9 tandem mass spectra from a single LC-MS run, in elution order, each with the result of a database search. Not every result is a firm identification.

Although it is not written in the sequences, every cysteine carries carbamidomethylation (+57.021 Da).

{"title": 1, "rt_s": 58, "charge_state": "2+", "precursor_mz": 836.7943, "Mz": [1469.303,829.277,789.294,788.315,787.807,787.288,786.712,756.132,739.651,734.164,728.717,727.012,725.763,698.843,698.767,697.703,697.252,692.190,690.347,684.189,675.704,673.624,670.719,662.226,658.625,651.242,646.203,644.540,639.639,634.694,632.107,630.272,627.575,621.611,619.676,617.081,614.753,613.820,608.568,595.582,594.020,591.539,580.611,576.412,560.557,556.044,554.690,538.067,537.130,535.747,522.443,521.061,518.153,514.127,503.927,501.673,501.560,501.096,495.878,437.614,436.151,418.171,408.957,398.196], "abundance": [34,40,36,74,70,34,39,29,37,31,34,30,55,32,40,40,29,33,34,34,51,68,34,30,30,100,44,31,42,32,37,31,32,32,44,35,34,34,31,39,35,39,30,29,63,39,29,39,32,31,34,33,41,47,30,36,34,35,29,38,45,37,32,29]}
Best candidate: not identified
Neutral mass: 1671.574 Da

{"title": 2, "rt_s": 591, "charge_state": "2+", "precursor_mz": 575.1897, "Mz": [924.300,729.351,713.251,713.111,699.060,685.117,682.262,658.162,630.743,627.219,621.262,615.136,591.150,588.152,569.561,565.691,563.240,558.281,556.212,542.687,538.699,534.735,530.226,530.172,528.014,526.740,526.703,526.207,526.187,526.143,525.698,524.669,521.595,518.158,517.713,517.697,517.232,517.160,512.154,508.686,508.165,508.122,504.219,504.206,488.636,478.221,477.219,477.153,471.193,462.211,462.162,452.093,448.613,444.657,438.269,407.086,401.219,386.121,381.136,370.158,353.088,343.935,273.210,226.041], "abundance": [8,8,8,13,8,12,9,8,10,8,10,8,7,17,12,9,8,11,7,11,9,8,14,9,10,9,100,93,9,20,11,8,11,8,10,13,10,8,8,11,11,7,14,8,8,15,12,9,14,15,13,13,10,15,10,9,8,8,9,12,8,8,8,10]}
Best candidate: no peptide assigned
Neutral mass: 1148.365 Da

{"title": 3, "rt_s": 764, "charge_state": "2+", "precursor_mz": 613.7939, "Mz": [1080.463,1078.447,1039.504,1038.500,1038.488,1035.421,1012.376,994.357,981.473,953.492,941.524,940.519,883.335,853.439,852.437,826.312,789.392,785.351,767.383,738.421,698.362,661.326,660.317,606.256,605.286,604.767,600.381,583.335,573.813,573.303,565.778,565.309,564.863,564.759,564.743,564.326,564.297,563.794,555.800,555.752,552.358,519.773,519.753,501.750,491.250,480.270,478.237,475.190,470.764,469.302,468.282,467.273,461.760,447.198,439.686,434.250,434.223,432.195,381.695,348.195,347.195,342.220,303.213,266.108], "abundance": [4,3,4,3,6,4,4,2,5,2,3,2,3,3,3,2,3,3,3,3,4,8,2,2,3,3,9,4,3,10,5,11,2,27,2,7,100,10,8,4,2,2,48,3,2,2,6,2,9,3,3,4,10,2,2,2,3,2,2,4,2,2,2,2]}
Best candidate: STPSSS[+79.9663]PSLRK (fairly high)
Precursor mass error: +2.3 ppm
Neutral mass: 1225.573 Da
Peak identities: [(303.213, "y2"), (470.764, "y9-98(2+)"), (519.753, "y9(2+)"), (600.381, "y5"), (605.286, "precursor-17(2+)"), (767.383, "y6"), (940.519, "y9-98"), (941.524, "y9-98 iso1"), (1038.500, "y9"), (1039.504, "y9 iso1"), (1080.463, "b10")]

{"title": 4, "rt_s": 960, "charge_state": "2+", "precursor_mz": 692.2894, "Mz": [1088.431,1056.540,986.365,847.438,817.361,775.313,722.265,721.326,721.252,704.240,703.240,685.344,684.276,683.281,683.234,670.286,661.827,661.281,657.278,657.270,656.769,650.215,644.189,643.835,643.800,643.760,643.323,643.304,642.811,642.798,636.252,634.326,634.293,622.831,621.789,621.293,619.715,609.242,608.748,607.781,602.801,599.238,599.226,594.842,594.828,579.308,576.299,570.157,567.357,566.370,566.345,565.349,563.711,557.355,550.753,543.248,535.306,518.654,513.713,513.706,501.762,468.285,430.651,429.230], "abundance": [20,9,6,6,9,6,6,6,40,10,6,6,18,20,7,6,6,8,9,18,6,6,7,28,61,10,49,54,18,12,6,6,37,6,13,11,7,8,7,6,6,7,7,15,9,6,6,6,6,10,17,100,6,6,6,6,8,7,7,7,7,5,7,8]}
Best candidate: APQTS[+79.9663]SS[+79.9663]PPPVR (very low) / APQTS[+79.9663]S[+79.9663]SPPPVR (very low) / APQT[+79.9663]SSS[+79.9663]PPPVR (very low) / APQTSS[+79.9663]S[+79.9663]PPPVR (very low)
The site of the modification is ambiguous.
Neutral mass: 1382.564 Da
Peak identities (first sequence): [(468.285, "y4"), (565.349, "y5"), (599.238, "y10-18(2+)"), (607.781, "y11-98(2+)"), (643.304, "precursor-98(2+)"), (643.800, "precursor-98(2+) iso1"), (656.769, "y11(2+)"), (683.281, "precursor-18(2+)"), (721.252, "b7-98"), (986.365, "y8")]

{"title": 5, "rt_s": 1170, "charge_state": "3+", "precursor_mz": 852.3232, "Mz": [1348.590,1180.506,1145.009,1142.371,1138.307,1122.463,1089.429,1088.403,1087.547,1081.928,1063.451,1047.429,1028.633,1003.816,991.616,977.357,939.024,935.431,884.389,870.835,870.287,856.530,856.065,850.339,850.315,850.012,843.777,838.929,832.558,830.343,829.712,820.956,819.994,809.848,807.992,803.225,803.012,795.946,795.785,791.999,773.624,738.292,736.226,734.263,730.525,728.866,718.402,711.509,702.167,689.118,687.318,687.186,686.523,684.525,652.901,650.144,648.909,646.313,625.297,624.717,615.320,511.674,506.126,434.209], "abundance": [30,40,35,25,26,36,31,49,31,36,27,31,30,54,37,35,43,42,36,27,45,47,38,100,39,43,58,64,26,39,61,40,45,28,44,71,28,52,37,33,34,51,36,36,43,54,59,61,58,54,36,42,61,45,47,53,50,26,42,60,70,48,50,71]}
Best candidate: no reliable match
Neutral mass: 2553.948 Da

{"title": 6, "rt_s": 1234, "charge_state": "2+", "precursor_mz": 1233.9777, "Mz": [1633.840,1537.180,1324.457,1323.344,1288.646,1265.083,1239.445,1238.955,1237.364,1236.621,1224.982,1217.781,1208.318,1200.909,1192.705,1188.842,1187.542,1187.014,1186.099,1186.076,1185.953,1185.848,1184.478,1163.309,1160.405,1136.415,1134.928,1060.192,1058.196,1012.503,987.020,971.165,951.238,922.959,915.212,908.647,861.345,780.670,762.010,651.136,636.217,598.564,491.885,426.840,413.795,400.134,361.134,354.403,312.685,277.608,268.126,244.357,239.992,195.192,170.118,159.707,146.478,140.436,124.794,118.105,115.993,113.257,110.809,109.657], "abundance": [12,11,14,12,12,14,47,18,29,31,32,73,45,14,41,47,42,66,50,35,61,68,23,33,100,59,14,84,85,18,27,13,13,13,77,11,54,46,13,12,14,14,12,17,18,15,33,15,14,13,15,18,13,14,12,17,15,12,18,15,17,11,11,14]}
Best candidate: no peptide assigned
Neutral mass: 2465.941 Da

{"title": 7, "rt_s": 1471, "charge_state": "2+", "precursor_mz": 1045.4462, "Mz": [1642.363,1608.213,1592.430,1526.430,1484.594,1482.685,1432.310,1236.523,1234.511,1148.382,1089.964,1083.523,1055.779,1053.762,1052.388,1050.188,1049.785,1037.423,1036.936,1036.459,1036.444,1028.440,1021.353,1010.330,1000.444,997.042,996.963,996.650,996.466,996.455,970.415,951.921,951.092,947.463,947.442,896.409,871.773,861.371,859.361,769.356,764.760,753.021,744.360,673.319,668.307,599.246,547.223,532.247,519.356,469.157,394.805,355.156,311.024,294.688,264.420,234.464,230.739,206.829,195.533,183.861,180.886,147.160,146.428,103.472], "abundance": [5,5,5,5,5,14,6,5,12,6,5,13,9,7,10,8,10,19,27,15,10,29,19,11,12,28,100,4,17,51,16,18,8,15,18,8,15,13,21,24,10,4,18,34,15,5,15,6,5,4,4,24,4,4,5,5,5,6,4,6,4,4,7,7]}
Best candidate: STPSHGSVSS[+79.9663]LNSTGSLS[+79.9663]PK (very low) / STPSHGS[+79.9663]VSSLNSTGSLS[+79.9663]PK (very low) / STPSHGSVS[+79.9663]SLNSTGSLS[+79.9663]PK (very low) / S[+79.9663]TPSHGSVSSLNSTGSLS[+79.9663]PK (very low)
The site of the modification is ambiguous.
Neutral mass: 2088.878 Da
Peak identities (first sequence): [(355.156, "b4-18"), (668.307, "y6"), (769.356, "y7"), (859.361, "y16(2+)"), (970.415, "y9"), (996.455, "precursor-98(2+)"), (996.963, "precursor-98(2+) iso1"), (1036.444, "precursor-18(2+)"), (1036.936, "precursor-17(2+)"), (1083.523, "y10"), (1234.511, "b12"), (1482.685, "y15-98")]

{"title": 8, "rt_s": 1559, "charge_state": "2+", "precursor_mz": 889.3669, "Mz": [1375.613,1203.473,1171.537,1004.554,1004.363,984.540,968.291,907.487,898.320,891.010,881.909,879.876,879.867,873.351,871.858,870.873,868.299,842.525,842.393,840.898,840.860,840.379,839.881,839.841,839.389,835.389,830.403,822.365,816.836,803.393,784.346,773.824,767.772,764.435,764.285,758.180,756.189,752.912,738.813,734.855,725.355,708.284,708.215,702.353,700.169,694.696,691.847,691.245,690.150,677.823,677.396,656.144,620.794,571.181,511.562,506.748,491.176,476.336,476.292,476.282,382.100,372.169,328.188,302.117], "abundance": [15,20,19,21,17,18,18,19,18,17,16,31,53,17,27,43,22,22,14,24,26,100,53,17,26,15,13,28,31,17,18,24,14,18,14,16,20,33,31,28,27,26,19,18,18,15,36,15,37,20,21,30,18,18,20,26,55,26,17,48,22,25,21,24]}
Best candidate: not identified
Neutral mass: 1776.719 Da

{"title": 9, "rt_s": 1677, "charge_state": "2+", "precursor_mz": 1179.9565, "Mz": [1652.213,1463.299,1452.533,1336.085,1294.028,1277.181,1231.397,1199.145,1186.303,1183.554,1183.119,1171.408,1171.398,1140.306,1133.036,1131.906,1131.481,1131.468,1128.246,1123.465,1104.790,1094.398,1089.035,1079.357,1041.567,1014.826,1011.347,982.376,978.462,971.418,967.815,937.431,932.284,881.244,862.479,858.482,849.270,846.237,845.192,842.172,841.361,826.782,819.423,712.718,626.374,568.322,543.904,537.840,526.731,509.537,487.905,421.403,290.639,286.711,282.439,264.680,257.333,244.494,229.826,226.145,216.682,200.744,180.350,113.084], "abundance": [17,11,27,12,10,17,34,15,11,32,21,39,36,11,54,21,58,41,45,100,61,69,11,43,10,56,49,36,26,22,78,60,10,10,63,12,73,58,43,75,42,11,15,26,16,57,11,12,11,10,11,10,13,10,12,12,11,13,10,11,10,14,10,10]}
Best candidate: unidentified
Neutral mass: 2357.898 Da

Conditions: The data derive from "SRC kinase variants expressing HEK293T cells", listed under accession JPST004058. The sample material stems from Homo sapiens. Recorded for this sample: strain: HEK293T; material: cell lysate; extract: TiO2 phosphopeptide enrichment; genotype: GFP only (control). Digestion of the proteins employed trypsin.